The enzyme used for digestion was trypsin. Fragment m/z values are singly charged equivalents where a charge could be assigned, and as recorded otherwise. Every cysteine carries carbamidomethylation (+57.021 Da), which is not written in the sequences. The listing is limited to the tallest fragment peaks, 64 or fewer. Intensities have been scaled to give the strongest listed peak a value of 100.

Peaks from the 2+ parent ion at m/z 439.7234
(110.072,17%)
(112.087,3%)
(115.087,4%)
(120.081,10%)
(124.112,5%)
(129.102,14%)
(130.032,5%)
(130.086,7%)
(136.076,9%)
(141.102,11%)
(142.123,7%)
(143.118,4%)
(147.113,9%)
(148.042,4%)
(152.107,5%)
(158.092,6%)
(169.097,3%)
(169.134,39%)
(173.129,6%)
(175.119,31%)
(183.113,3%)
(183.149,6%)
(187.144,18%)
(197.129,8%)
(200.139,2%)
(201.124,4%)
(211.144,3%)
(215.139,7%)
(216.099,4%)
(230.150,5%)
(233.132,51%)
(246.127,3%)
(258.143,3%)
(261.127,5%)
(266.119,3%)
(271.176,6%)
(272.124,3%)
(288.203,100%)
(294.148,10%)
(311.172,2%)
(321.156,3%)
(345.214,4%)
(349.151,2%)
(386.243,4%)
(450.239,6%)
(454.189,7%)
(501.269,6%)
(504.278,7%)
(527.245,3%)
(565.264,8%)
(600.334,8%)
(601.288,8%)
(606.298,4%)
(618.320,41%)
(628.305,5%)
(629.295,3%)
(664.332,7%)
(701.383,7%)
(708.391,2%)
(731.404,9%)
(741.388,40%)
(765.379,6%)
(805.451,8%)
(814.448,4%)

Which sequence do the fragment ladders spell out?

Neutral precursor mass: 877.432 Da, from m/z 439.7234 at charge 2+.

y ladder, read from the C-terminal end, beginning with water plus a proton (19.018):
y1 175.119: +156.101 = R
y2 288.203: +113.084 = L/I
y4 504.278: +216.075 = a gap (could be D + T, or E + S, in either order)
y5 618.320: +114.042 = N
y6 731.404: +113.084 = L/I
Intact peptide (MH+) less the final y ion: 147.04 = M(+15.99)

Partial sequence: M(ox)LN[gap 216.075]LR. I and L are not distinguished.

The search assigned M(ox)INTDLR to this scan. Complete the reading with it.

TD accounts for the 216.075 gap (calc. 216.075).
Its calculated mass is 877.433 Da, and the precursor gives 877.432.

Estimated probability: 99%
Assigned peaks: {"175.12": "y_1+ +R", "288.20": "y_2+ +L", "504.28": "y_4+ +TD", "618.32": "y_5+ +N", "731.40": "y_6+ +I", "261.13": "b_2+ +M(ox)I", "158.09": "y_1-NH3+", "271.18": "y_2-NH3+", "601.29": "y_5-NH3+", "197.13": "b_2-CH4SO+", "311.17": "b_3-CH4SO+", "527.25": "b_5-CH4SO+", "233.13": "a_2+", "216.10": "int. NT", "112.09": "imm R-NH3"}